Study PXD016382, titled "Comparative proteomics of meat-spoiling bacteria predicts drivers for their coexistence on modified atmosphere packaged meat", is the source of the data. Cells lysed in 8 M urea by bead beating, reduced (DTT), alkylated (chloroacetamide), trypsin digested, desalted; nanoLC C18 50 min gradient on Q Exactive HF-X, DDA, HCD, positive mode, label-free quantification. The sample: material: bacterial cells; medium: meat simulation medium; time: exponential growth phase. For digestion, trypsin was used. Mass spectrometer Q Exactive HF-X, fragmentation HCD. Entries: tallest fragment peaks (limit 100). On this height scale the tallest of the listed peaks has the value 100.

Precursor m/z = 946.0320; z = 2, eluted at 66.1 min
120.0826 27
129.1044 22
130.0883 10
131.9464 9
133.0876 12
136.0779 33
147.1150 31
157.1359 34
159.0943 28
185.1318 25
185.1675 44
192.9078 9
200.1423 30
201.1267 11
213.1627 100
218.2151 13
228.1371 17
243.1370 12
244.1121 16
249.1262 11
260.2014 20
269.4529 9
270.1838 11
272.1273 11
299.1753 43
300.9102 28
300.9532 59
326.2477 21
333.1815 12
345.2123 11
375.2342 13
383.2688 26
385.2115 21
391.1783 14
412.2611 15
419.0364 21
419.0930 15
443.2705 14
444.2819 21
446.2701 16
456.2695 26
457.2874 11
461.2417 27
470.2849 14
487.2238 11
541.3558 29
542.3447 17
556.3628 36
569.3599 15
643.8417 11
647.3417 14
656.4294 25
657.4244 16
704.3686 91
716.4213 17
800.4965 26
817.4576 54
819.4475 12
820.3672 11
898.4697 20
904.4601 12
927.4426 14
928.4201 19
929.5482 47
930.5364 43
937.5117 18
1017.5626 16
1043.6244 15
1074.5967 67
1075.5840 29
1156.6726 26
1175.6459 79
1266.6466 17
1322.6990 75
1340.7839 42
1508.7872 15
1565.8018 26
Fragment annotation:
  213.1627 b2
  704.3686 y7
  1175.6459 y12
  1322.6990 y13
  1074.5967 b10
  817.4576 b7
  185.1675 a2
  930.5364 y9
  147.1150 y1
  200.1423 y2-18
  541.3558 a5
  159.0943 imm. W
  120.0826 imm. F
  461.2417 y4
  1565.8018 y15
  383.2688 b4
  129.1044 y1-18
  326.2477 b3
  937.5117 prec-17(2+)
  228.1371 int VQ
  716.4213 b6
  244.1121 int GW
  1017.5626 y10
  1508.7872 y14
  569.3599 b5
  391.1783 int GWF
  647.3417 y6
  470.2849 int LLGW
  333.1815 y3
  249.1262 int FT
  201.1267 y2-17
  130.0883 y1-17
Best candidate: VLLGWFTGSLIGSVQDAK
Confidence: 99%
Modifications: none; Formula: C88H139N21O25; Matched intensity: 53%; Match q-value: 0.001; Protein match: DUF1269 domain-containing protein (RAK27_15400, A0AAW9K2E5); Location: 81-98; Taxon: Carnobacterium maltaromaticum; Order not shown by the fragments: V1-L2, S13-V14, D16-A17